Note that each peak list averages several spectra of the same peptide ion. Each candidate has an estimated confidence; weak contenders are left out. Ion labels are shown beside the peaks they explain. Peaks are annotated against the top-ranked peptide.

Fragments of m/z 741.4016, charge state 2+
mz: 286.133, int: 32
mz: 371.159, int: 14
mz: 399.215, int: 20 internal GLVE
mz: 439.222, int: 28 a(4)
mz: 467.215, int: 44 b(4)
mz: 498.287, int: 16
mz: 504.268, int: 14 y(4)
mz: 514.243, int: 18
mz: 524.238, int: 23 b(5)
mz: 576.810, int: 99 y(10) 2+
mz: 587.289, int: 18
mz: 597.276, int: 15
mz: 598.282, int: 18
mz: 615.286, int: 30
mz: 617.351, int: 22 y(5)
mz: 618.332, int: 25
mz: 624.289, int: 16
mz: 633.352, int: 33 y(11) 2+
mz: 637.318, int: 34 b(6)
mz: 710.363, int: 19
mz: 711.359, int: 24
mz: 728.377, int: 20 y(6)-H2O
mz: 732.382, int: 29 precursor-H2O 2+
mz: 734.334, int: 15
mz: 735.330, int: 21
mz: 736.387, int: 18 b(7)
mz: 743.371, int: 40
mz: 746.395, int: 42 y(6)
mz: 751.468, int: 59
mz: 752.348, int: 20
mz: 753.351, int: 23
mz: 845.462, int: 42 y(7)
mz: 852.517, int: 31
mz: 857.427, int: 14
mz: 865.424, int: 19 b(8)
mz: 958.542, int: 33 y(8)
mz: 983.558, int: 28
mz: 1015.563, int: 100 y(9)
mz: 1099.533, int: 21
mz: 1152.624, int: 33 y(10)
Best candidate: SEIHGLVELLESR
Conf.: near certain, 99%
Calculated mass: 1480.7886 Da
Bond coverage: 8 of 12
Order not fixed by the main ion series: S1-E2, L10-R13

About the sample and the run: Sample source (organism): Zea mays. Peptides were fragmented with CID.